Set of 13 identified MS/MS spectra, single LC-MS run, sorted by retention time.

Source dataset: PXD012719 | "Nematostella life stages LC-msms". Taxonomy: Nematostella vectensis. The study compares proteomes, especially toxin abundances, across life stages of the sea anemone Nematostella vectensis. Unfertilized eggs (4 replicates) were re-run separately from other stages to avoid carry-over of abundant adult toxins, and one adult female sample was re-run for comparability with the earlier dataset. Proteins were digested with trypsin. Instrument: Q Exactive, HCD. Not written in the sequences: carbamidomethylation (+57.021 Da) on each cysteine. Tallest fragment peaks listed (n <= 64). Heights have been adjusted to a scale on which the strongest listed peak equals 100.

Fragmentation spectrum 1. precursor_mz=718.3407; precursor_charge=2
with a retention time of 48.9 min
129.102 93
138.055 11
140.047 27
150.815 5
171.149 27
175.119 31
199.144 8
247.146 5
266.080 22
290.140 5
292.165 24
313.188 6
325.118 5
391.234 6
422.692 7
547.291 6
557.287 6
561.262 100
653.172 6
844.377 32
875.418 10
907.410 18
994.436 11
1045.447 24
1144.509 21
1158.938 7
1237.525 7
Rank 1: YKVSNPADPSSDR
Estimated confidence: 90%
Backbone bonds with an ion: 5 of 12
Precursor neutral mass: 1434.667 Da
Order taken from the database: Y1-K2, S4-N5, P6-D8, P9-D12
Assigned peaks: y1 (175.119), y5 (561.262), y8 (844.377), y8²⁺ (422.692), y10 (1045.447), y11 (1144.509), b2 (292.165), b3 (391.234), b8 (875.418)

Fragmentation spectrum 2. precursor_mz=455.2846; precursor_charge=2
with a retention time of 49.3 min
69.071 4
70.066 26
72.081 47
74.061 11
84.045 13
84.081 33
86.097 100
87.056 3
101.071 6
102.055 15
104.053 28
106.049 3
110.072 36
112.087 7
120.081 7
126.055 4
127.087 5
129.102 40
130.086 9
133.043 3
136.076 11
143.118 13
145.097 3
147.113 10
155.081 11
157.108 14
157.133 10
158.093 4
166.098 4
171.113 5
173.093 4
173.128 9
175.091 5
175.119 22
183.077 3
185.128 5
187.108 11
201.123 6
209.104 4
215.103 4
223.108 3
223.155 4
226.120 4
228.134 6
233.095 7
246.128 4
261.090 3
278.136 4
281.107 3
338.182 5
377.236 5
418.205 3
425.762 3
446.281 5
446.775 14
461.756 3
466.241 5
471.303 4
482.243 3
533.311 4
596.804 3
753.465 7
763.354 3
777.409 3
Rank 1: RPPLSLAR
Estimated confidence: 90%
Backbone bonds with an ion: 3 of 7
Precursor neutral mass: 908.555 Da
Order taken from the database: P2-L4, S5-A7
Assigned peaks: y1 (175.119), y4 (446.281), y7 (753.465), y7²⁺ (377.236), y1-H2O (157.108), y1-NH3 (158.093), b5-H2O (533.311), precursor-NH3²⁺ (446.775), imm(P) (70.066), imm(L/I) (86.097), imm(R-NH3) (112.087)

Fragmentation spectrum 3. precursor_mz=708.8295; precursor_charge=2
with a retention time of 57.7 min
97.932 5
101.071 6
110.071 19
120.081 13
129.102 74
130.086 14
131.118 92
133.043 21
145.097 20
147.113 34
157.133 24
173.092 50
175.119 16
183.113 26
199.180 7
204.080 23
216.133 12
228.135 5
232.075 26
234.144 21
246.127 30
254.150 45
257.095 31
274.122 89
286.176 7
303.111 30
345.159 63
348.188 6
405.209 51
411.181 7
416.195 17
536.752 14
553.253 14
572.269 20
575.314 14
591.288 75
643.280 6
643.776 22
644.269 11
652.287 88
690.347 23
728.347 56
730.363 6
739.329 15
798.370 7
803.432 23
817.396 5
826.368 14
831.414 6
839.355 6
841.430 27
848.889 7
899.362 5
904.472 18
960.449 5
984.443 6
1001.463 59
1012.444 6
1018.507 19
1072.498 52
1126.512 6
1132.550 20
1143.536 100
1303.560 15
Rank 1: ICAACLHWGNSK
Estimated confidence: 99%
Backbone bonds with an ion: 11 of 11
Precursor neutral mass: 1415.644 Da
Order taken from the database: none
Assigned peaks: y1 (147.113), y2 (234.144), y3 (348.188), y4 (405.209), y5 (591.288), y6 (728.347), y7 (841.430), y8 (1001.463), y9 (1072.498), y9²⁺ (536.752), y10 (1143.536), y10²⁺ (572.269), y11 (1303.560), y11²⁺ (652.287), b2 (274.122), b3 (345.159), b4 (416.195), b7 (826.368), b8 (1012.444), y1-H2O (129.102), y1-NH3 (130.086), y2-H2O (216.133), y8-NH3 (984.443), y10-NH3 (1126.512), y11-H2O²⁺ (643.280), y11-NH3²⁺ (643.776), a2 (246.127), a7 (798.370), int. CA-CO (204.080), int. CA (232.075), int. CAA (303.111), int. CLH (411.181), imm(H) (110.071), imm(C(cam)) (133.043)

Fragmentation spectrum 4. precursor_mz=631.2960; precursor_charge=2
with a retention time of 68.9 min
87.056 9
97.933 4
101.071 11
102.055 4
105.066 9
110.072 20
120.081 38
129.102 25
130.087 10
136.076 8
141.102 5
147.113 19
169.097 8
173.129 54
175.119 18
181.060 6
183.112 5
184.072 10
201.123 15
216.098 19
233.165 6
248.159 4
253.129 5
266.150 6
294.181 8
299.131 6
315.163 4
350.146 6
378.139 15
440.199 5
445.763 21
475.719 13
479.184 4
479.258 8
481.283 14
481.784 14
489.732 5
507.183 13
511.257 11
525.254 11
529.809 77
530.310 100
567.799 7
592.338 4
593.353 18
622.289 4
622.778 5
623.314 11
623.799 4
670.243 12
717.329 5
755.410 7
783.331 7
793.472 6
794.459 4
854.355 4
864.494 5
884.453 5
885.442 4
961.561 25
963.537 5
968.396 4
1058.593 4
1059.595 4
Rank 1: (-17.03)-QEHEYIANFK
Estimated confidence: 99%
Backbone bonds with an ion: 8 of 9
Precursor neutral mass: 1260.577 Da
Order taken from the database: Q1-E2
Assigned peaks: y1 (147.113), y2 (294.181), y4 (479.258), y5 (592.338), y6 (755.410), y7 (884.453), y8²⁺ (511.257), b3 (378.139), b4 (507.183), b5 (670.243), b6 (783.331), b7 (854.355), b8 (968.396), y1-H2O (129.102), y1-NH3 (130.087), a3 (350.146), a4 (479.184), precursor-H2O²⁺ (622.289), precursor-NH3²⁺ (622.778), imm(N) (87.056), imm(Q) (101.071), imm(E) (102.055), imm(H) (110.072), imm(F) (120.081), imm(Y) (136.076)

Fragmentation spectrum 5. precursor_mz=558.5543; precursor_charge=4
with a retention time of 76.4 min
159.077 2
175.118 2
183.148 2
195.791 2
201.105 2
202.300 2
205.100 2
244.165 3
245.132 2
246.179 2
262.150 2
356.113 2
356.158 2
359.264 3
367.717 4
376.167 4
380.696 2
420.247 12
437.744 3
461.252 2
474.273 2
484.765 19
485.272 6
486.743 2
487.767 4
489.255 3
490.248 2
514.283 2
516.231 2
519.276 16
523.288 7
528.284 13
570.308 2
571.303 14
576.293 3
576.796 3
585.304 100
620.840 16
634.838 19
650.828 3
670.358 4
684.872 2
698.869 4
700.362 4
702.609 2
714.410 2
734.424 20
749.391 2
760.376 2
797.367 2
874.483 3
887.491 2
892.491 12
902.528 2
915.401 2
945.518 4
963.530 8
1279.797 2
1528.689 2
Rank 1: RRGQVLEESNVAGTPMFIVK
Estimated confidence: 99%
Backbone bonds with an ion: 10 of 19
Precursor neutral mass: 2230.188 Da
Order taken from the database: R1-E7, P15-F17, V19-K20
Assigned peaks: y2 (246.179), y3 (359.264), y6 (734.424), y6²⁺ (367.717), y8 (892.491), y9 (963.530), b7²⁺ (420.247), b8²⁺ (484.765), b9²⁺ (528.284), b10²⁺ (585.304), b11²⁺ (634.838), b12²⁺ (670.358), b13²⁺ (698.869), b14²⁺ (749.391), y8-H2O (874.483), y8-H2O²⁺ (437.744), y9-H2O (945.518), y10-NH3²⁺ (523.288), b9-H2O²⁺ (519.276), b10-H2O²⁺ (576.293), b10-NH3²⁺ (576.796), int. GT (159.077), int. PMF (376.167), int. PMFI (489.255)

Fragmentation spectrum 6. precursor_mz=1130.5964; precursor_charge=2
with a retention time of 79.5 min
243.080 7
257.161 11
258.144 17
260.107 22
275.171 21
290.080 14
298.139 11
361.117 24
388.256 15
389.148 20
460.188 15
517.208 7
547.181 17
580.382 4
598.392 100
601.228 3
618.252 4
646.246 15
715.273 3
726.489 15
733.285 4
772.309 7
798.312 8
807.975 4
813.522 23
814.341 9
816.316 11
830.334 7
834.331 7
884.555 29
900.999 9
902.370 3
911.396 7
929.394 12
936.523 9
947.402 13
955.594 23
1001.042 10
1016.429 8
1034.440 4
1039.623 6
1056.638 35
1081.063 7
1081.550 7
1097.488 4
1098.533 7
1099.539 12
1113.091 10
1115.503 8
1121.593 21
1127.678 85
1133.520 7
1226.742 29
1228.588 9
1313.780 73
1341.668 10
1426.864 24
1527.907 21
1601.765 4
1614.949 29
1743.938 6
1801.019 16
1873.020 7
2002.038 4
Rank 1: VCEAGESTLSVATAASKPLIQK
Estimated confidence: 99%
Backbone bonds with an ion: 19 of 21
Precursor neutral mass: 2259.178 Da
Order taken from the database: P18-L19, Q21-K22
Assigned peaks: y2 (275.171), y3 (388.256), y5 (598.392), y6 (726.489), y7 (813.522), y8 (884.555), y9 (955.594), y10 (1056.638), y11 (1127.678), y12 (1226.742), y13 (1313.780), y14 (1426.864), y15 (1527.907), y16 (1614.949), y16²⁺ (807.975), y18 (1801.019), y18²⁺ (900.999), y19²⁺ (936.523), y20²⁺ (1001.042), y21²⁺ (1081.063), b2 (260.107), b3 (389.148), b4 (460.188), b5 (517.208), b6 (646.246), b7 (733.285), b8 (834.331), b9 (947.402), b10 (1034.440), b11 (1133.520), y2-H2O (257.161), y2-NH3 (258.144), y10-NH3 (1039.623), b7-H2O (715.273), b8-H2O (816.316), b9-H2O (929.394), b10-H2O (1016.429), b11-H2O (1115.503), a6 (618.252), precursor-H2O²⁺ (1121.593), int. CE (290.080), int. CEA (361.117)

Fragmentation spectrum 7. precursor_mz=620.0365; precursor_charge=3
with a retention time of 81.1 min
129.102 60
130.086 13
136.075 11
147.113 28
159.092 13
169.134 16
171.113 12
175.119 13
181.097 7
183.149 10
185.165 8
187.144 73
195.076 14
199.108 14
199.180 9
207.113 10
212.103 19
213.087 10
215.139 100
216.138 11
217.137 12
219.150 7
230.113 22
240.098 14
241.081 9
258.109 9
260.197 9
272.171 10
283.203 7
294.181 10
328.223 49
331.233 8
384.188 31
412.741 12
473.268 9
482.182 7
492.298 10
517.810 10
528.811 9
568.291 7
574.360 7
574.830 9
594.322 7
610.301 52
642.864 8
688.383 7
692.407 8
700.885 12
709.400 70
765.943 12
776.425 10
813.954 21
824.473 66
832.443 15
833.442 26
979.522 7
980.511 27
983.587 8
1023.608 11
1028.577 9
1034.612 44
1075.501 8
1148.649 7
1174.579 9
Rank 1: TLLLPTANPLPQAQKPR
Estimated confidence: 99%
Backbone bonds with an ion: 8 of 16
Precursor neutral mass: 1857.088 Da
Order taken from the database: T1-L2, P5-A7, P9-L10, P11-K15
Assigned peaks: y1 (175.119), y2 (272.171), y7²⁺ (412.741), y9²⁺ (517.810), y10 (1148.649), y10²⁺ (574.830), y13²⁺ (709.400), y14²⁺ (765.943), b2 (215.139), b3 (328.223), b10 (1034.612), y13-NH3²⁺ (700.885), a2 (187.144), int. PT-CO (171.113), int. PT-H2O (181.097), int. PT (199.108), int. NP (212.103), int. PTAN (384.188), int. PTANPL (594.322)

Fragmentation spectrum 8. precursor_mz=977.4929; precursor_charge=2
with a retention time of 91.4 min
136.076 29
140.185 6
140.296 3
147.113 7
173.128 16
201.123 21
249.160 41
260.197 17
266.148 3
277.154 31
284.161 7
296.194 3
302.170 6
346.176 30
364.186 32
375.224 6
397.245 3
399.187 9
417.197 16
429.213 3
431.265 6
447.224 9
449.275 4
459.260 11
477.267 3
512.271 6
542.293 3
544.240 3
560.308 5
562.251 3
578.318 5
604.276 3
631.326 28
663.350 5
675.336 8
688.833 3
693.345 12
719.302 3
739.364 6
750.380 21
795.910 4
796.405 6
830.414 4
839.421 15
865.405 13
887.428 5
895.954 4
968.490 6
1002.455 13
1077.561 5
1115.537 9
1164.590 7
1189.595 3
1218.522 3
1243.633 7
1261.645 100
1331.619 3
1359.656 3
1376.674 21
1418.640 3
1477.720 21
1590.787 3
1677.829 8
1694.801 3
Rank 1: YLSLTDPSVLDSCKDLK
Estimated confidence: 99%
Backbone bonds with an ion: 13 of 16
Precursor neutral mass: 1952.971 Da
Order taken from the database: Y1-L2, V9-L10, C13-K14
Assigned peaks: y1 (147.113), y2 (260.197), y3 (375.224), y5 (663.350), y6 (750.380), y7 (865.405), y9 (1077.561), y10 (1164.590), y11 (1261.645), y11²⁺ (631.326), y12 (1376.674), y12²⁺ (688.833), y13 (1477.720), y13²⁺ (739.364), y14²⁺ (795.910), y15 (1677.829), y15²⁺ (839.421), b2 (277.154), b3 (364.186), b4 (477.267), b5 (578.318), b6 (693.345), b15 (1694.801), y11-H2O (1243.633), y12-NH3 (1359.656), y15-H2O²⁺ (830.414), b3-H2O (346.176), b4-H2O (459.260), b5-H2O (560.308), b6-H2O (675.336), a2 (249.160), a4 (449.275), precursor-H2O²⁺ (968.490), int. LS-CO (173.128), int. LS (201.123), int. PSV-H2O (266.148), int. PSV (284.161), int. SLT (302.170), int. PSVL (397.245), int. DPSV (399.187), int. SLTD (417.197), int. PSVLD (512.271), imm(Y) (136.076), y14²⁺ M+1 (796.405)

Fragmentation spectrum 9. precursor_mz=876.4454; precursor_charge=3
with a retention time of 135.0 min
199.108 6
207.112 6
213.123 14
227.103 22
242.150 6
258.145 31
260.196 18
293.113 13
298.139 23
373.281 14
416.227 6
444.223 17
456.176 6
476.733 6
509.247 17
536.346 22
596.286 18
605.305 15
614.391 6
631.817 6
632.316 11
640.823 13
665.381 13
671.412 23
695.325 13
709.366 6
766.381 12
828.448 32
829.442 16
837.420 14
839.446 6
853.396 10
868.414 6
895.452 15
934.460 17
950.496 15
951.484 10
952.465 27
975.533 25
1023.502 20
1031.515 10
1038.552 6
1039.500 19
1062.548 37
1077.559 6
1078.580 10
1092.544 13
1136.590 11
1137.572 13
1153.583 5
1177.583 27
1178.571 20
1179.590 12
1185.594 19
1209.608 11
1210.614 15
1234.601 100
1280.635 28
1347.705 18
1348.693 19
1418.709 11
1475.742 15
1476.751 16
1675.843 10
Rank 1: TGVWGSQHVSLGALGDSFYEYLLK
Estimated confidence: 99%
Backbone bonds with an ion: 16 of 23
Precursor neutral mass: 2626.314 Da
Order taken from the database: T1-V3, G5-H8, S17-F18, L23-K24
Assigned peaks: y2 (260.196), y3 (373.281), y4 (536.346), y5 (665.381), y6 (828.448), y8 (1062.548), y9 (1177.583), y10 (1234.601), y12 (1418.709), y13 (1475.742), y15 (1675.843), y20²⁺ (1092.544), y21²⁺ (1185.594), b3 (258.145), b4 (444.223), b8 (853.396), b9 (952.465), b9²⁺ (476.733), b10 (1039.500), b12 (1209.608), b12²⁺ (605.305), b13 (1280.635), b13²⁺ (640.823), b9-H2O (934.460), b13-H2O²⁺ (631.817), b13-NH3²⁺ (632.316), a4 (416.227), int. LGA (242.150), int. YE (293.113), int. YEY (456.176), b12 M+1 (1210.614), y13 M+1 (1476.751)

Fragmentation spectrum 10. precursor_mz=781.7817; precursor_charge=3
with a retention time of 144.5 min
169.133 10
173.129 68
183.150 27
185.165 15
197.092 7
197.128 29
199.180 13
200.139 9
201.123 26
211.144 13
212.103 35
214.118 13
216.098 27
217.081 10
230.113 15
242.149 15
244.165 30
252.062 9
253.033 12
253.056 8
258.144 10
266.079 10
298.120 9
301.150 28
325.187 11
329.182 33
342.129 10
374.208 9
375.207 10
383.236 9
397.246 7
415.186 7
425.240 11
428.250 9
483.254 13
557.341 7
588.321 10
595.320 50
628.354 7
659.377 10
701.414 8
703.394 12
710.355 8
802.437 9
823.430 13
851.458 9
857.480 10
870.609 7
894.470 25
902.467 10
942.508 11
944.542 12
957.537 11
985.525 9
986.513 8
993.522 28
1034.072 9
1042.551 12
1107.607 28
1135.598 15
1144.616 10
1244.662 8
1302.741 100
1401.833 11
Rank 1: ASAALSLSQLVPVLVALDPDHVK
Estimated confidence: 90%
Backbone bonds with an ion: 10 of 22
Precursor neutral mass: 2342.323 Da
Order taken from the database: A1-A3, L5-L10, P12-L14, P19-D20, H21-K23
Assigned peaks: y3 (383.236), y5 (595.320), y6 (710.355), y7 (823.430), y8 (894.470), y9 (993.522), y12 (1302.741), y13 (1401.833), y13²⁺ (701.414), b3 (230.113), b4 (301.150), b10 (942.508), b3-H2O (212.103), b6-H2O (483.254), int. LSQ (329.182), int. SQLV (428.250)

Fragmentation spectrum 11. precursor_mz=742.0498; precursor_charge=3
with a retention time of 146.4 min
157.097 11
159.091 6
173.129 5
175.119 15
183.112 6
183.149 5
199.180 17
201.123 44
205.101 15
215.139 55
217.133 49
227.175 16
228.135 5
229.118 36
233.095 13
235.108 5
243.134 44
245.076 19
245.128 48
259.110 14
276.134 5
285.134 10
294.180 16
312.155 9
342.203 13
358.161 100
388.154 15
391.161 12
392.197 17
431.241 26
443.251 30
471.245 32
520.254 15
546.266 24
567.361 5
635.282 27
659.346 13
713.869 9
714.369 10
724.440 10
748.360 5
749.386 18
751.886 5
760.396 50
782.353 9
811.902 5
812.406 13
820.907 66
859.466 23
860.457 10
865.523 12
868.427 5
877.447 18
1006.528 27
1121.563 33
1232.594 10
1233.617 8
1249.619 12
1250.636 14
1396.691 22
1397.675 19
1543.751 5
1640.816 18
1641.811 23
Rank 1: IEDILPFFQDFVTIDHFK
Estimated confidence: 99%
Backbone bonds with an ion: 15 of 17
Precursor neutral mass: 2223.128 Da
Order taken from the database: I1-E2, F17-K18
Assigned peaks: y2 (294.180), y3 (431.241), y4 (546.266), y5 (659.346), y6 (760.396), y7 (859.466), y8 (1006.528), y9 (1121.563), y10 (1249.619), y11 (1396.691), y12 (1543.751), y13 (1640.816), y13²⁺ (820.907), y14²⁺ (877.447), b2 (243.134), b3 (358.161), b4 (471.245), y10-NH3 (1232.594), y13-H2O²⁺ (811.902), y13-NH3²⁺ (812.406), a2 (215.139), a4 (443.251), int. VT-CO (173.129), int. VT-H2O (183.112), int. IL-CO (199.180), int. VT (201.123), int. PF-CO (217.133), int. IL (227.175), int. DI (229.118), int. ED (245.076), int. PF (245.128), int. FQ (276.134), int. HF (285.134), int. DIL (342.203), int. FQD (391.161), int. PFF (392.197), int. PFFQ (520.254), int. PFFQD (635.282), int. PFFQDF (782.353), y13 M+1 (1641.811)

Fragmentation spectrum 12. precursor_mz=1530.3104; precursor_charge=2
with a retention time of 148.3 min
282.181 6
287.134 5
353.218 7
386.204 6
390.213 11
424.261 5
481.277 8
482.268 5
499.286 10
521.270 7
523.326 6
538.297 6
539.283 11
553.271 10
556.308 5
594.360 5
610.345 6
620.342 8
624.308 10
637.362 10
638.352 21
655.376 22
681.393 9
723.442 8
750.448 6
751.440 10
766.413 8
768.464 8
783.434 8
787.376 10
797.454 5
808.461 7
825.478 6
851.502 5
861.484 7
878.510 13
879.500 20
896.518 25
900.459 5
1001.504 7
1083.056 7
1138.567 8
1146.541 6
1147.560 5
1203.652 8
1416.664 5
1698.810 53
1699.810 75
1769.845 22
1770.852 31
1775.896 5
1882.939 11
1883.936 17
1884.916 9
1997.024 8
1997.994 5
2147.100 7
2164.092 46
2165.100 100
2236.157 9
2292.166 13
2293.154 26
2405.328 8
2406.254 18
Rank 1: GVLTANVLGAPALLAPGQFMHTLYAYGWK
Estimated confidence: 99%
Backbone bonds with an ion: 16 of 28
Precursor neutral mass: 3058.606 Da
Order taken from the database: G1-N6, P11-L13, P16-Q18, F19-M20, G27-K29
Assigned peaks: y3 (390.213), y4 (553.271), y5 (624.308), y6 (787.376), y7 (900.459), y8 (1001.504), y9 (1138.567), y11 (1416.664), y14 (1698.810), y15 (1769.845), y16 (1882.939), y19 (2164.092), y21 (2292.166), b6 (556.308), b7 (655.376), b8 (768.464), b9 (825.478), b10 (896.518), y19-NH3 (2147.100), b4-H2O (353.218), b5-H2O (424.261), b6-H2O (538.297), b6-NH3 (539.283), b7-H2O (637.362), b7-NH3 (638.352), b8-H2O (750.448), b8-NH3 (751.440), b9-NH3 (808.461), b10-H2O (878.510), b10-NH3 (879.500), int. PAL (282.181), int. TAN (287.134), int. TANV (386.204), y14 M+1 (1699.810), y15 M+1 (1770.852), y16 M+1 (1883.936), y19 M+1 (2165.100), y21 M+1 (2293.154)

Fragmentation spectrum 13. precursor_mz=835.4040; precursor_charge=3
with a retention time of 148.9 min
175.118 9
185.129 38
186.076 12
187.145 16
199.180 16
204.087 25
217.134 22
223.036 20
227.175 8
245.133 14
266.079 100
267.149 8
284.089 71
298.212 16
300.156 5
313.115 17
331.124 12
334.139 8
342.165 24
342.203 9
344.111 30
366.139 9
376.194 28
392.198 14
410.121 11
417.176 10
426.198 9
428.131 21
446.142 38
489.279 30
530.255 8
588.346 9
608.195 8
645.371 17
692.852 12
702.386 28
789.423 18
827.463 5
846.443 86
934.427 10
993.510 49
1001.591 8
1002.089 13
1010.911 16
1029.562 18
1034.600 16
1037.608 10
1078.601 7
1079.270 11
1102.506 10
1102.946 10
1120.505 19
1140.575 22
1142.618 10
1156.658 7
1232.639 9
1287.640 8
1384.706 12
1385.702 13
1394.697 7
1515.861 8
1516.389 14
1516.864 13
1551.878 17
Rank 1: DGGTIQQAYWPFFFGSGGVIGSGR
Estimated confidence: 99%
Backbone bonds with an ion: 14 of 23
Precursor neutral mass: 2503.190 Da
Order taken from the database: D1-T4, I5-Y9, G21-G23
Assigned peaks: y1 (175.118), y4 (376.194), y5 (489.279), y6 (588.346), y7 (645.371), y8 (702.386), y9 (789.423), y10 (846.443), y11 (993.510), y12 (1140.575), y13 (1287.640), y14 (1384.706), y14²⁺ (692.852), b4 (331.124), b9 (934.427), b10 (1120.505), b4-H2O (313.115), b5-H2O (426.198), b10-H2O (1102.506), int. PFF (392.198), y14 M+1 (1385.702)